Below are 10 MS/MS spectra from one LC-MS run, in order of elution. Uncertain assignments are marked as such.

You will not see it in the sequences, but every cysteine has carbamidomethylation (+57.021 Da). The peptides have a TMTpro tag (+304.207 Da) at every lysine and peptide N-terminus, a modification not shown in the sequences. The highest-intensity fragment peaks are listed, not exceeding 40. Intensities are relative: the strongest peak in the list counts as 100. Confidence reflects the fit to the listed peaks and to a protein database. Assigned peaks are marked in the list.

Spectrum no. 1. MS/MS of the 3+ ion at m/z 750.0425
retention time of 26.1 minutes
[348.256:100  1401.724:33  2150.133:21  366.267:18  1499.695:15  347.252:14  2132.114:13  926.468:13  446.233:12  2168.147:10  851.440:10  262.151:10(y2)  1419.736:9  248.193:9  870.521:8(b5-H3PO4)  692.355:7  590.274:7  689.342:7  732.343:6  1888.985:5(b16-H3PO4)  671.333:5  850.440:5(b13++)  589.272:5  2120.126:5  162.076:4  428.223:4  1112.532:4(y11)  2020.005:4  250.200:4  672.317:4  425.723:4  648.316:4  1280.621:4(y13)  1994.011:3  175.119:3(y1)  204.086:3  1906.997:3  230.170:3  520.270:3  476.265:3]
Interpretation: RRPSS[+79.9663]PAPGPSQPATDSR
Confidence: more likely than not
Competing matches: RRPS[+79.9663]SPAPGPSQPATDSR, less likely
Organism: Rattus norvegicus

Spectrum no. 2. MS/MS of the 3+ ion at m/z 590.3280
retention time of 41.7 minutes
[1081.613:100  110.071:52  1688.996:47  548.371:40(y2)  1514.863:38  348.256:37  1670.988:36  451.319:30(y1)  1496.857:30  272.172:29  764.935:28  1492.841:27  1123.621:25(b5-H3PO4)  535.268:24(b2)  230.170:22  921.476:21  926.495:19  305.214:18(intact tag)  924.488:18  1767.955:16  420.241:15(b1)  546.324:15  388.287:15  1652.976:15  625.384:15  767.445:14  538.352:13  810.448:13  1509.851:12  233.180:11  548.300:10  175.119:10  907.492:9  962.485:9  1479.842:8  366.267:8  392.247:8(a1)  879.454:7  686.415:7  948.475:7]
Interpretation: DDKSS[+79.9663]PK
Confidence: highly likely
Competing matches: DDKS[+79.9663]SPK, less likely
Elemental formula: C55[13C]21H129N12[15N]6O26P | Bond coverage: 4 of 6 | Organism: Rattus norvegicus

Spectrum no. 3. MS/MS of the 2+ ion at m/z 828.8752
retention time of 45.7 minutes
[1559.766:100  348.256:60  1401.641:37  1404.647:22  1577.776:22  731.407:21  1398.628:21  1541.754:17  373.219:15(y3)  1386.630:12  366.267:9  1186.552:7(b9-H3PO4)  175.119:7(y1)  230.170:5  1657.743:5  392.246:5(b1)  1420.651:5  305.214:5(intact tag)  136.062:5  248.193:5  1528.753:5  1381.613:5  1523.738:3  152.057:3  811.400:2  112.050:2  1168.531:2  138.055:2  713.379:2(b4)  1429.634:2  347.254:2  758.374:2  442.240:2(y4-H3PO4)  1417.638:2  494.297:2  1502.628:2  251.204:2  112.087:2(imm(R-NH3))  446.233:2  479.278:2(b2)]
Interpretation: SSFSSTSES[+79.9663]PTR
Confidence: more likely than not

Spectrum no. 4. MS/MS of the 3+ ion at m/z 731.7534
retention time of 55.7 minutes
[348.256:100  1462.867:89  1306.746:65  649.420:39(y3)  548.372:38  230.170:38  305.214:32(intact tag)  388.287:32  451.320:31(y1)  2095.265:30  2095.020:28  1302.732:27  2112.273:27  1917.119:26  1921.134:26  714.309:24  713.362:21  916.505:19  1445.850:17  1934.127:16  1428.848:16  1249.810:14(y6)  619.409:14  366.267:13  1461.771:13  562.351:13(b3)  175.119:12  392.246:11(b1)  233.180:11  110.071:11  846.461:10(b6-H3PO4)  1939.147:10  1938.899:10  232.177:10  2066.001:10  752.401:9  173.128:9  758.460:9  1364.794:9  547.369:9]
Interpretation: SVASS[+79.9663]QPAKPTK
Confidence: about even
Competing matches: SVAS[+79.9663]SQPAKPTK, about even
Organism: Rattus norvegicus

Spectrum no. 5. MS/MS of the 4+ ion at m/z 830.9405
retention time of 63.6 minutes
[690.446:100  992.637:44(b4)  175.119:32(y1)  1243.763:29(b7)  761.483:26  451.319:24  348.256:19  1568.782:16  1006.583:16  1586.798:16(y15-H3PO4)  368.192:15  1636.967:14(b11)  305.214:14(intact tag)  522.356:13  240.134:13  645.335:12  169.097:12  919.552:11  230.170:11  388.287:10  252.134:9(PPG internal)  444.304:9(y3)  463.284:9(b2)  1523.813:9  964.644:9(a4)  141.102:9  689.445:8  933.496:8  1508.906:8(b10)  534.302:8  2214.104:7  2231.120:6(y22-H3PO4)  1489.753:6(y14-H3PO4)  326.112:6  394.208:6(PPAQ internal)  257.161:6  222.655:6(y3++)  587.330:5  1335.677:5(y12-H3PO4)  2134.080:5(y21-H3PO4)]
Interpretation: GTPKPPGPPAQPPGPPNTS[+79.9663]SNPDLRR
Confidence: less likely
Competing matches: GTPKPPGPPAQPPGPPNTSS[+79.9663]NPDLRR, less likely; GTPKPPGPPAQPPGPPNT[+79.9663]SSNPDLRR, less likely
Organism: Rattus norvegicus

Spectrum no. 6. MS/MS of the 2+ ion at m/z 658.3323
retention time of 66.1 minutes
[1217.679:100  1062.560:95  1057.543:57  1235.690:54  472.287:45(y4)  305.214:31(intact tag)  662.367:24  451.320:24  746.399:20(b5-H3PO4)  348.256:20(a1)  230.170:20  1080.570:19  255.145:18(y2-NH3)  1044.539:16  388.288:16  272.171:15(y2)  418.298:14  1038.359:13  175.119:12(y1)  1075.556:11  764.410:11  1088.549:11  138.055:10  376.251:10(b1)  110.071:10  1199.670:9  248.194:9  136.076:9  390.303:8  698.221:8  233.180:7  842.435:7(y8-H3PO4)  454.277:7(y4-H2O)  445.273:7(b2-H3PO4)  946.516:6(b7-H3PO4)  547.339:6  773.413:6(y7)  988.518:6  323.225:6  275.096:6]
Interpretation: AS[+79.9663]VSDLSPR
Confidence: highly likely
Competing matches: ASVSDLS[+79.9663]PR, less likely
Elemental formula: C46[13C]7H92N13[15N]2O21P | Bond coverage: 5 of 8 | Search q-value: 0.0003

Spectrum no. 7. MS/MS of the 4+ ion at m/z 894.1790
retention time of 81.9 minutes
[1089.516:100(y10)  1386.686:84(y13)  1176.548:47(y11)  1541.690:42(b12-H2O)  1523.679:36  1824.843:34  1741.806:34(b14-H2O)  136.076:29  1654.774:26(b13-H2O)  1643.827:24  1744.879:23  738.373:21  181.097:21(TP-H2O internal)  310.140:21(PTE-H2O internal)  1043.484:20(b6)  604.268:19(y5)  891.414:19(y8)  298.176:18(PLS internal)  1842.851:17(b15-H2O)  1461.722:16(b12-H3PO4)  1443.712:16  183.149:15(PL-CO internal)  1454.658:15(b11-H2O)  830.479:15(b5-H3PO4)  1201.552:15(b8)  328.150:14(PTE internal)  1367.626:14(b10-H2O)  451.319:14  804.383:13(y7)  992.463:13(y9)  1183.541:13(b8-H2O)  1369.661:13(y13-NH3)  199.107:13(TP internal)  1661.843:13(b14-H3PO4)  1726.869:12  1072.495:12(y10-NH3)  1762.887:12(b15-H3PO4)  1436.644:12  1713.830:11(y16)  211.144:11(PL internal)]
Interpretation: RSNS[+79.9663]VDTGPSSSLSTPTEPLSPTSSLGEERN
Confidence: about even
Competing matches: RS[+79.9663]NSVDTGPSSSLSTPTEPLSPTSSLGEERN, about even
Organism: Rattus norvegicus

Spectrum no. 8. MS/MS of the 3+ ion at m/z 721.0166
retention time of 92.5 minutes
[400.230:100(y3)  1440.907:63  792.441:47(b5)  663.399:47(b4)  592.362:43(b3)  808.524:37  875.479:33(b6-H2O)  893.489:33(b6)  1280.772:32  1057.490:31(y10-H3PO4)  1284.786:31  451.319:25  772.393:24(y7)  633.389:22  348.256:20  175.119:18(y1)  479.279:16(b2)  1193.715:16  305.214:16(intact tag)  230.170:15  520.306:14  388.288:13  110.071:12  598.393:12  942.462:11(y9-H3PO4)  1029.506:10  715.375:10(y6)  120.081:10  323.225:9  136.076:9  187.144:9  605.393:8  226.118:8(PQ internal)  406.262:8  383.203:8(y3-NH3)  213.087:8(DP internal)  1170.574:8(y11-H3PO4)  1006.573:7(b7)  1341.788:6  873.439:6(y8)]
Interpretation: SSLAETLDS[+79.9663]TGSLDPQR
Confidence: highly likely
Elemental formula: C80[13C]7H147N22[15N]2O37P | Bond coverage: 11 of 16 | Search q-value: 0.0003 | Organism: Rattus norvegicus

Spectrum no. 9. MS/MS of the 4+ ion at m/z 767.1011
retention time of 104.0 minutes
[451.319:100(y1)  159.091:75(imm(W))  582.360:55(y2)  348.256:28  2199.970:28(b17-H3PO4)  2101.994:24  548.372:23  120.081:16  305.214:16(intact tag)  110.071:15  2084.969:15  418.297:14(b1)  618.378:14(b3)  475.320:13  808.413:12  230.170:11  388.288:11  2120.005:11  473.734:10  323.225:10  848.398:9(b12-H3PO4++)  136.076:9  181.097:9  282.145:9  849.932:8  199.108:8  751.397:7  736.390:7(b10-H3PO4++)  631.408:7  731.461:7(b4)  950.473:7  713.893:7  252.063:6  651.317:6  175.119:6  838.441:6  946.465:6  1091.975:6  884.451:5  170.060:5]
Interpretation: IAELEEERS[+79.9663]QGS[+79.9663]TSNSDWMK
Confidence: less likely
Competing matches: IAELEEERS[+79.9663]QGSTSNS[+79.9663]DWMK, less likely; IAELEEERS[+79.9663]QGSTS[+79.9663]NSDWMK, less likely; IAELEEERS[+79.9663]QGST[+79.9663]SNSDWMK, less likely
Organism: Rattus norvegicus

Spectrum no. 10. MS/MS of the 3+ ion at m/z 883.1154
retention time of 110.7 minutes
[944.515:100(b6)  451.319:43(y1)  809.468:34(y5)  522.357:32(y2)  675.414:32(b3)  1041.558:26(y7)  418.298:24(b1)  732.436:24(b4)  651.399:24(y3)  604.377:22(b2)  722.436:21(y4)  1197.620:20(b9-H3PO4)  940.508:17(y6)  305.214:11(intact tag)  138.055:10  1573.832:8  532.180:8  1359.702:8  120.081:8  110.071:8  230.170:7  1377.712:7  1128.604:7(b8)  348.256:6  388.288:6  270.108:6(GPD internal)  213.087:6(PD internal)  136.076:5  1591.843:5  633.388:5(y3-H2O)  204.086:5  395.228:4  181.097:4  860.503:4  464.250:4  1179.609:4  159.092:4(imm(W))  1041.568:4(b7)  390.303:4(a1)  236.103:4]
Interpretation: LWAGPDPSS[+79.9663]PTLTMSAEAK
Confidence: highly likely
Elemental formula: C102[13C]14H186N23[15N]4O38PS | Bond coverage: 14 of 18 | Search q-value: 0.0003 | Organism: Rattus norvegicus

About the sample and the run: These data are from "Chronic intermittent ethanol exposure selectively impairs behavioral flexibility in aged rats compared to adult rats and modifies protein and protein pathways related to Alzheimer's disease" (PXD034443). The sample under study is from Rattus norvegicus. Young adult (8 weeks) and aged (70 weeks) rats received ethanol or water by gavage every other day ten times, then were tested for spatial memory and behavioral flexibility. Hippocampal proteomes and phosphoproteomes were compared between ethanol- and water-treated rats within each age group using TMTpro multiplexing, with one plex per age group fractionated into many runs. The sample: material: hippocampus; time: aged (70 weeks old at start); extract: phosphopeptide enrichment; tmt mix: ethanol gavage and water gavage rats; fraction: 5. Protease for the digest: trypsin. Instrument | Q Exactive HF.